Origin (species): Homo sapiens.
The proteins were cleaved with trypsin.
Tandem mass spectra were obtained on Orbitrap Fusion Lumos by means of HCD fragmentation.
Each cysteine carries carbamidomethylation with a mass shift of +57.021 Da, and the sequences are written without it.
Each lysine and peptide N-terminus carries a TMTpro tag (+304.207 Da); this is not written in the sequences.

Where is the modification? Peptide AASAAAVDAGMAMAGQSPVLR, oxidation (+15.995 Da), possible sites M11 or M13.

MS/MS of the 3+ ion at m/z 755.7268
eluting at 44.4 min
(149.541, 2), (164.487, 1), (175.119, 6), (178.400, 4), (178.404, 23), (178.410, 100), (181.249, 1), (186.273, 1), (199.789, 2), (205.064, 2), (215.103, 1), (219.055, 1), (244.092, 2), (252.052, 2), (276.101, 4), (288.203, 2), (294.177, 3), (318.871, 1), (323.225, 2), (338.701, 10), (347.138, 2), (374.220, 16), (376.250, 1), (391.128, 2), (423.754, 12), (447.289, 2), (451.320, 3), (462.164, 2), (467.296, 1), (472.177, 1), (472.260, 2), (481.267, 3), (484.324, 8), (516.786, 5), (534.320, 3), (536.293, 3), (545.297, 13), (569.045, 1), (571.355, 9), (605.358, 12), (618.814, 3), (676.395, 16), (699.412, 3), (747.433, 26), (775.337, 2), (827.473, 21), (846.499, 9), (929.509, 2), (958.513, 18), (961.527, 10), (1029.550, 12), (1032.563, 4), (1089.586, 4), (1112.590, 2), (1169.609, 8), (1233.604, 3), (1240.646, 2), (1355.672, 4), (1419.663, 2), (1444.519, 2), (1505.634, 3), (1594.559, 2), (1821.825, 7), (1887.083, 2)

Localization to M11 is in line with y9 at 958.513 and y10 at 1029.550; localization to M13 is not. The modified residue is M11: AASAAAVDAGM[Oxidation]AMAGQSPVLR.

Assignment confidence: 99%
Matched peaks: y1 = 175.119 | DAG internal = 244.092 | AGM[Oxidation] internal = 276.101 | y2 = 288.203 | AGM[Oxidation]A internal = 347.138 | b1 = 376.250 | DAGM[Oxidation] internal = 391.128 | b2 = 447.289 | y4-NH3 = 467.296 | y4 = 484.324 | b3 = 534.320 | y5 = 571.355 | b4 = 605.358 | b5 = 676.395 | y6 = 699.412 | b6 = 747.433 | y8 = 827.473 | b7 = 846.499 | y9 = 958.513 | b8 = 961.527 | y10 = 1029.550 | b9 = 1032.563 | b10 = 1089.586 | y11-CH4SO = 1112.590 | y12-CH4SO = 1169.609 | y12 = 1233.604 | y13-CH4SO = 1240.646 | y14-CH4SO = 1355.672 | y14 = 1419.663